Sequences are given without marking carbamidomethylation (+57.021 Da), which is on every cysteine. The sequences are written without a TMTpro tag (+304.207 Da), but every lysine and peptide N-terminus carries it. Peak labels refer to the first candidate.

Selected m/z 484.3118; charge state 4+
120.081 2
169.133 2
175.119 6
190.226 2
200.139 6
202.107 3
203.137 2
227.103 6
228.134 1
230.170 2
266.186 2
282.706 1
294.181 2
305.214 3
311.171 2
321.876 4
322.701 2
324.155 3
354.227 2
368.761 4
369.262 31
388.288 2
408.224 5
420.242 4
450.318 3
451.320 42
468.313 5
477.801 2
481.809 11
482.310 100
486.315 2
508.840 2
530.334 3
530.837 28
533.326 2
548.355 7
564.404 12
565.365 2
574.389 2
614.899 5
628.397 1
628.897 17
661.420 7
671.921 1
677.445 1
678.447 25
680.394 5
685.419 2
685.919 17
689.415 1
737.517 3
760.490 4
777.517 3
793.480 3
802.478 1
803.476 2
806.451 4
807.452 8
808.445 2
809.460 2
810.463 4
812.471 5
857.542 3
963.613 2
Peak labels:
y1 +K 451.320
y2 +L 564.404
y2 2+ 282.706
y3 +N 678.447
y4 +V 777.517
y6 2+ +PP 486.315
b1 +K 737.517
b1 2+ 369.262
b3 +PE 963.613
b3 2+ 482.310
b4 2+ +P 530.837
b6 2+ +PV 628.897
b7 2+ +N 685.919
y3-NH3 661.420
y4-NH3 760.490
y5-NH3 857.542
y6-NH3 2+ 477.801
internal NL-CO 200.139
internal PE 227.103
internal NL 228.134
internal PPV 294.181
internal PVN 311.171
internal PEP 324.155
internal PPVN 408.224
intact tag 305.214
Proposed peptide: KPEPPVNLK, probability 99%
Modified residues: only the fixed ones
Monoisotopic mass: 1933.2182 Da
Error: -0.1 ppm
Explained intensity: 73%
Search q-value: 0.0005
Source protein: C-Jun-amino-terminal kinase-interacting protein 4 (Spag9, Q58A65)
Neutral mass: 1933.218 Da

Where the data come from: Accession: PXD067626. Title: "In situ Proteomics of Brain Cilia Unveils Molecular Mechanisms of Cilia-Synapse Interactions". The specimen is from Mus musculus. Sample conditions: extract: streptavidin-enriched biotinylated proteins; fraction: fraction 9. Proteins were digested with trypsin. Peptides were fragmented with HCD.